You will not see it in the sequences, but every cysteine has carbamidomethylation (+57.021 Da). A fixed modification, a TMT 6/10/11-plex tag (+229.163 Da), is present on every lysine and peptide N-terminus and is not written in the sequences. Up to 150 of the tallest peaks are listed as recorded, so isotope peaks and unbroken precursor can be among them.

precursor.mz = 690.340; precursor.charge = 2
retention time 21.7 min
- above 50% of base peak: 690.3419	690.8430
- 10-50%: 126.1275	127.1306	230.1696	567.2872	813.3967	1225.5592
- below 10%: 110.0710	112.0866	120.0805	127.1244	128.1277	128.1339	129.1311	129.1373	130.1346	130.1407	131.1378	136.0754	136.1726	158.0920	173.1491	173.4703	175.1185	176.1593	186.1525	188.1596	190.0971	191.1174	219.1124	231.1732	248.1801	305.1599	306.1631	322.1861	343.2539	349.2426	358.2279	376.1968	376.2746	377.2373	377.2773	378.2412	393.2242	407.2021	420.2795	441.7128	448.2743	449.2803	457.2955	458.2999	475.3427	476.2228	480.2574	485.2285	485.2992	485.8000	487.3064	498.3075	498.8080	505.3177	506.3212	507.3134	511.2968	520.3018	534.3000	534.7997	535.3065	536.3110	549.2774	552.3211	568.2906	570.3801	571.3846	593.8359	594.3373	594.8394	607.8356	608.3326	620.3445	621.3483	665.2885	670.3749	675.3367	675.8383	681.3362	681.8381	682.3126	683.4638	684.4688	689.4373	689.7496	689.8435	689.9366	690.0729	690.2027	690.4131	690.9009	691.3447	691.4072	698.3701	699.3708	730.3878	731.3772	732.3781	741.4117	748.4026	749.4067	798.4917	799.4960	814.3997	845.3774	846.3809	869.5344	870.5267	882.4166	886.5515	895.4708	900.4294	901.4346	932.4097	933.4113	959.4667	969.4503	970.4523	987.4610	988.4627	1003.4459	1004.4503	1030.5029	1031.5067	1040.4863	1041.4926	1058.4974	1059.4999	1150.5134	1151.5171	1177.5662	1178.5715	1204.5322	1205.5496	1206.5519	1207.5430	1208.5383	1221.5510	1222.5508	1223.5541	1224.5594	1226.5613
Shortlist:
  FASYDSSAFR	high, 99%
PTMs: only the fixed ones; Chemical formula: C60[13C]4H91N14[15N]O19; Calculated mass: 1378.6720 Da; Share of listed intensity explained: 72%; Bonds covered: 9 of 9; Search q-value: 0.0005; Observed mass: 1378.665 Da
Assigned peaks: 112.09 imm. R-17, 120.08 imm. F, 126.13 reporter ion, 127.12 reporter ion, 127.13 reporter ion, 128.13 reporter ion, 128.13 reporter ion, 129.13 reporter ion, 129.14 reporter ion, 130.13 reporter ion, 130.14 reporter ion, 131.14 reporter ion, 136.08 imm. Y, 158.09 y1-17, 175.12 y1, 191.12 int AF-28, 219.11 int AF, 230.17 intact tag, 231.17 intact tag iso1, 305.16 y2-17, 306.16 y2-17 iso1, 322.19 y2, 349.24 a1, 376.20 y3-17, 377.24 b1, 378.24 b1 iso1, 393.22 y3, 420.28 a2, 448.27 b2, 449.28 b2 iso1, 480.26 y4, 507.31 a3, 535.31 b3, 536.31 b3 iso1, 549.28 y5-18, 567.29 y5, 568.29 y5 iso1, 665.29 y6-17, 670.37 a4, 681.34 parent-18^2, 681.84 parent-18^2 iso1, 682.31 y6, 690.34 parent^2, 690.84 parent^2 iso1, 691.34 parent^2 iso2, 698.37 b4, 699.37 b4 iso1, 813.40 b5, 814.40 b5 iso1, 845.38 y7, 846.38 y7 iso1, 882.42 b6-18, 900.43 b6, 901.43 b6 iso1, 932.41 y8, 933.41 y8 iso1, 959.47 a7, 969.45 b7-18, 970.45 b7-18 iso1, 987.46 b7, 988.46 b7 iso1, 1003.45 y9, 1004.45 y9 iso1, 1030.50 a8, 1031.51 a8 iso1, 1040.49 b8-18, 1041.49 b8-18 iso1, 1058.50 b8, 1059.50 b8 iso1

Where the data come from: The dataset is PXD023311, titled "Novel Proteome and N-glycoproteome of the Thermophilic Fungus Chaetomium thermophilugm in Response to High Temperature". In terms of species, the sample is from Thermochaetoides thermophila. Sample details: strain: CGMCC 3.17990; material: mycelium; medium: CCM medium; time: 3 days growth; temperature: 30, 50 and 55 °C mixed in one TMT set; fraction: 11. The proteins were cleaved with trypsin. Note that the data were acquired on Q Exactive Plus with HCD fragmentation.